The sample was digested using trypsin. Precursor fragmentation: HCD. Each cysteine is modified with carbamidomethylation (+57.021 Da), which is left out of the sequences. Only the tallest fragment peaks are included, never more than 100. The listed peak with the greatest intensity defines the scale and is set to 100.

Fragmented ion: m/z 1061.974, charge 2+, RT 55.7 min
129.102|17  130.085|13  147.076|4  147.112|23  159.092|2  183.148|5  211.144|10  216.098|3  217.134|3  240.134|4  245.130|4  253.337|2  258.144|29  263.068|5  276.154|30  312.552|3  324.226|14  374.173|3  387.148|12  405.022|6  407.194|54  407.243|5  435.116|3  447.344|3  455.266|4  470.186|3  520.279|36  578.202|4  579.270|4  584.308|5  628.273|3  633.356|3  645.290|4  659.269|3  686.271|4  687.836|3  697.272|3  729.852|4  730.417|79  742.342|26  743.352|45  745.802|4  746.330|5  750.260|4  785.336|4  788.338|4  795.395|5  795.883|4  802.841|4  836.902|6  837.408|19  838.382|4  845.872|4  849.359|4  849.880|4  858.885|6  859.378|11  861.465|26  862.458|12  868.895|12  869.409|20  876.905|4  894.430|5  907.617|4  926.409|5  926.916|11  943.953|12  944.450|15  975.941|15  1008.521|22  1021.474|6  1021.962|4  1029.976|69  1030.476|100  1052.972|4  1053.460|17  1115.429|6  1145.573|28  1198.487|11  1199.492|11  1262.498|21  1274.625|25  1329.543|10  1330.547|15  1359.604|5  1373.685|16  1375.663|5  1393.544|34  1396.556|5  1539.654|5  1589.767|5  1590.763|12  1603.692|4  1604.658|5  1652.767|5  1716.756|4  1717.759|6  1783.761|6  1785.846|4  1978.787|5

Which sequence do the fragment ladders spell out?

With a charge of 2+, the precursor at m/z 1061.974 amounts to 2121.933 Da as a neutral molecule.

y series, C-terminal end first, starting from the mass of water plus a proton (19.018):
y1 147.112: +128.094 = K
y2 276.154: +129.042 = E
y3 407.194: +131.040 = M
y4 520.279: +113.085 = L/I
y5 633.356: +113.077 = L/I
y6 730.417: +97.061 = P
y7 861.465: +131.048 = M
y8 1008.521: +147.056 = F
y9 1145.573: +137.052 = H
y10 1274.625: +129.052 = E
y11 1373.685: +99.060 = V
y13 1589.767: +216.082 = a gap (could be D + T, or E + S, in either order)
Interval from the last y ion to the full peptide (MH+): 533.17 = a gap, not read here

b series, read from the N-terminus, starting from a proton (1.007):
b ion 387.148: +386.141 = a gap, not read here
b ion 750.260: +363.112 = a gap, not read here
b ion 1115.429: +365.169 = a gap, not read here
b ion 1262.498: +147.069 = F
b ion 1393.544: +131.046 = M
b ion 1603.692: +210.148 = a gap (could be L/I + P, in either order)
b ion 1716.756: +113.064 = L/I
The whole peptide (MH+ - H2O) lies 388.17 above the last b ion, matching a gap, not read here

Between the cleavages of b 387.148 and y 1589.767, by the precursor mass: 147.03 = M(+15.99)

That gives {386.141}M(+15.99){216.082}VEHFMPLLMEK; these steps do not settle the rest. Leu and Ile weigh the same, so both are written L.

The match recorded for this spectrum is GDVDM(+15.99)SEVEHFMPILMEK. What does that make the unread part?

GDVD accounts for the 386.141 gap (calc. 386.144).
SE accounts for the 216.082 gap (calc. 216.075).
The whole peptide comes to 2121.942 Da, against 2121.933 measured.

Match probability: 99%
Identified fragments: 147.112 (y(1)) | 276.154 (y(2)) | 407.194 (y(3)) | 520.279 (y(4)) | 633.356 (y(5)) | 730.417 (y(6)) | 861.465 (y(7)) | 1008.521 (y(8)) | 1145.573 (y(9)) | 1274.625 (y(10)) | 1373.685 (y(11)) | 1589.767 (y(13)) | 795.395 (y(13)^2) | 868.895 (y(14)^2) | 926.409 (y(15)^2) | 975.941 (y(16)^2) | 387.148 (b(4)) | 750.260 (b(7)) | 1115.429 (b(10)) | 1262.498 (b(11)) | 1393.544 (b(12)) | 697.272 (b(12)^2) | 745.802 (b(13)^2) | 1603.692 (b(14)) | 1716.756 (b(15)) | 858.885 (b(15)^2) | 129.102 (y(1)-18) | 130.085 (y(1)-17) | 258.144 (y(2)-18) | 743.352 (y(12)-17^2) | 836.902 (y(14)-64^2) | 943.953 (y(16)-64^2) | 470.186 (b(5)-64) | 1329.543 (b(12)-64) | 1652.767 (b(15)-64) | 849.880 (b(15)-18^2) | 1029.976 (precursor-64^2) | 1052.972 (precursor-18^2) | 1053.460 (precursor-17^2) | 183.148 (internal PI-28) | 211.144 (internal PI) | 245.130 (internal LM) | 263.068 (internal DM(+15.99)) | 324.226 (internal PIL) | 374.173 (internal LME) | 455.266 (internal MPIL) | 584.308 (internal PILME) | 926.916 (y(15)^2 13C) | 944.450 (y(16)-64^2 13C) | 1030.476 (precursor-64^2 13C) | 1330.547 (b(12)-64 13C) | 1717.759 (b(15) 13C)